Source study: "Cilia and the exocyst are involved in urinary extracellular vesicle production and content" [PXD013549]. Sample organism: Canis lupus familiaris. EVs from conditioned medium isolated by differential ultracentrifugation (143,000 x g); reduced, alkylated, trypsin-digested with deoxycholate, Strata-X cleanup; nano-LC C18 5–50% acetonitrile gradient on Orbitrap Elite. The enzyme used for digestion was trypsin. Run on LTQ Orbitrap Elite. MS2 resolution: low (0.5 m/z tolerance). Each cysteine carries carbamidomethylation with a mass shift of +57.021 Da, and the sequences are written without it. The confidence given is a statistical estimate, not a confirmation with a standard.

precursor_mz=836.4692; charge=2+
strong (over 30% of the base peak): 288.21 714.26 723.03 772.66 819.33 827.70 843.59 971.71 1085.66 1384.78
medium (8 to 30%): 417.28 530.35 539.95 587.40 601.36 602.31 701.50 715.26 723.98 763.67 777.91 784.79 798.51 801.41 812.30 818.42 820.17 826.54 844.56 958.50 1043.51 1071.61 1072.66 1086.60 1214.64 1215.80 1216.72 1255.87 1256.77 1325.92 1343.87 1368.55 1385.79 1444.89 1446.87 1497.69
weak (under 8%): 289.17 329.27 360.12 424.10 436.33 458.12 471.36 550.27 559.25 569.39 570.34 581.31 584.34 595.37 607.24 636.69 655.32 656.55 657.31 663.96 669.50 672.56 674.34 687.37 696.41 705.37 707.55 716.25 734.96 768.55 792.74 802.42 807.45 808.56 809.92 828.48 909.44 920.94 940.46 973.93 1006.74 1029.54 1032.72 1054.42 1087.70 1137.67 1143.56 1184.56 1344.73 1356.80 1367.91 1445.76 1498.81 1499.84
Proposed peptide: KVTEENKELAIELR
Chance of being right: 99%
Molecular formula: C72H126N20O25; Calculated monoisotopic mass: 1670.9203 Da; Intensity explained: 56%; Bonds covered: 12 of 13; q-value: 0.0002
Peaks accounted for: y(2) = 288.21, y(3) = 417.28, y(4) = 530.35, y(5) = 601.36, y(7) = 843.59, y(8) = 971.71, y(9) = 1085.66, y(10) = 1214.64, y(11) = 1343.87, y(11)^2 = 672.56, y(12) = 1444.89, y(12)^2 = 723.03, y(13)^2 = 772.66, b(3) = 329.27, b(5) = 587.40, b(6) = 701.50, b(8) = 958.50, b(9) = 1071.61, b(12) = 1384.78, y(5)-17 = 584.34, y(6)-18 = 696.41, y(7)-17 = 826.54, y(13)-18^2 = 763.67, b(5)-18 = 569.39, b(8)-18 = 940.46, a(5) = 559.25, a(12) = 1356.80, parent-18^2 = 827.70, y(7)+i = 844.56, b(9)+i = 1072.66, y(9)+i = 1086.60, y(10)+i = 1215.80, y(11)+i = 1344.73, b(12)+i = 1385.79, y(12)+i = 1445.76